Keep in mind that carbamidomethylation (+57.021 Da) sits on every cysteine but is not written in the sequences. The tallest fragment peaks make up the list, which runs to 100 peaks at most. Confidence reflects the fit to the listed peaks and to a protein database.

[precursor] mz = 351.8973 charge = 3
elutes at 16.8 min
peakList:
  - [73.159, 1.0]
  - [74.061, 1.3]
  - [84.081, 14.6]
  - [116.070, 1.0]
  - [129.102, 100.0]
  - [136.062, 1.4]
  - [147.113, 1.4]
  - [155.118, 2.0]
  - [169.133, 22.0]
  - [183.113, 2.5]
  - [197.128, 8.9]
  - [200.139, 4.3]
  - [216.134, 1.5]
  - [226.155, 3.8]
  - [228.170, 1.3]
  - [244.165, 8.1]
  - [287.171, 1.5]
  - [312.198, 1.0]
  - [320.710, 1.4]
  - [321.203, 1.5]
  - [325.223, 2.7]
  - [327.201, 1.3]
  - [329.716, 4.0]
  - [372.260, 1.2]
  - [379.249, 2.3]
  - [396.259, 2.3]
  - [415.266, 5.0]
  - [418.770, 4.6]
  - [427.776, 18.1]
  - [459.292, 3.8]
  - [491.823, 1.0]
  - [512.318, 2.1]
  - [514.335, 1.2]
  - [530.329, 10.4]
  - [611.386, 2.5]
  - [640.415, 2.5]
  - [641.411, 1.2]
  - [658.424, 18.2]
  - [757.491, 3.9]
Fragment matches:
mz,ion
74.06,y1²⁺
84.08,imm(K-NH3)
129.10,y1-H2O
147.11,y1
183.11,b2-NH3
200.14,b2
226.16,y2-H2O
244.17,y2
287.17,internal KAS
320.71,y6-H2O²⁺
321.20,y6-NH3²⁺
325.22,internal KPV
329.72,y6²⁺
372.26,y3
379.25,y7²⁺
396.26,b4
415.27,internal KASK
418.77,y8-H2O²⁺
427.78,y8²⁺
459.29,y4
491.82,y9²⁺
512.32,y5-H2O
530.33,y5
611.39,internal PVKASK
640.42,y6-H2O
658.42,y6
757.49,y7
Proposed sequence: AKPVKASKPK (confidence 99%)
Mods: none
Precursor error: -0.5 ppm
Bonds covered: 9 of 9
Source protein: Histone H1.0 (H1-0, P07305)

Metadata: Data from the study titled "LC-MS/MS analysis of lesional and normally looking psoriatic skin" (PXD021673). Taxonomy: Homo sapiens. Recorded for this sample: material: healthy skin; clinical group: healthy volunteer. The proteins had been digested by trypsin. These are HCD spectra acquired on Q Exactive.